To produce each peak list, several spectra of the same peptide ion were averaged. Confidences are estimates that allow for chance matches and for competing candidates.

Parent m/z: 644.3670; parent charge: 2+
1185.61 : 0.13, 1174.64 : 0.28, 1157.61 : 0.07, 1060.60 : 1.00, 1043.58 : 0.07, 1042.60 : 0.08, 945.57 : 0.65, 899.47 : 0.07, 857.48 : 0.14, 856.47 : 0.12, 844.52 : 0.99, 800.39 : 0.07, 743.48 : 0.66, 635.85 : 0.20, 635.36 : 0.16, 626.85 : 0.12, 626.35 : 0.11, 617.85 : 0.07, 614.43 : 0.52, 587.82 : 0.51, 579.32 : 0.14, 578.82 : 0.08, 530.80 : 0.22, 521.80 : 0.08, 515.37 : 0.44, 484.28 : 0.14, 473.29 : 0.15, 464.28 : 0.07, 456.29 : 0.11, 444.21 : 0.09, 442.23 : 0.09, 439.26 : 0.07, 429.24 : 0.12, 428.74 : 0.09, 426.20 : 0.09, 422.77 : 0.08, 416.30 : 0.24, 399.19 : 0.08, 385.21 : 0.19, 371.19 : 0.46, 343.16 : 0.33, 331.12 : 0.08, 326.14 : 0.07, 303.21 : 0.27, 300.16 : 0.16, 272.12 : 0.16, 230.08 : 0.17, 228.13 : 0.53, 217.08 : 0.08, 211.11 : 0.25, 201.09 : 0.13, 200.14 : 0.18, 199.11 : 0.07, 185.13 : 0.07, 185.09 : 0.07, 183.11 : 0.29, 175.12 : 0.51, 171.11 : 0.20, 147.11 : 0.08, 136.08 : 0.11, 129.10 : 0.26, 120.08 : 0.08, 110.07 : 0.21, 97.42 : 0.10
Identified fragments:
175.12: y1+
303.21: y2+
416.30: y3+
515.37: y4+
614.43: y5+
743.48: y6+
844.52: y7+
422.77: y7++
945.57: y8+
473.29: y8++
1060.60: y9+
530.80: y9++
1174.64: y10+
587.82: y10++
228.13: b2+
343.16: b3+
444.21: b4+
464.28: y8-H2O++
1043.58: y9-NH3+
521.80: y9-H2O++
1157.61: y10-NH3+
578.82: y10-H2O++
579.32: y10-NH3++
211.11: b2-NH3+
326.14: b3-NH3+
426.20: b4-H2O+
200.14: a2+
635.36: prec-H2O++
635.85: prec-NH3++
217.08: internal DT
230.08: internal ND
331.12: internal NDT
429.24: internal TEVV
Potential peptides:
1. LNDTTEVVIKR (secure)
Calculated mass: 1286.7194 Da | Matched intensity: 69% | Protein match: Sec translocon accessory complex subunit YajC (yajC, P0ADZ7) | Residues: 85-95 | Residues the ladder does not order: none

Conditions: Sample: Escherichia coli. Fragmentation = HCD.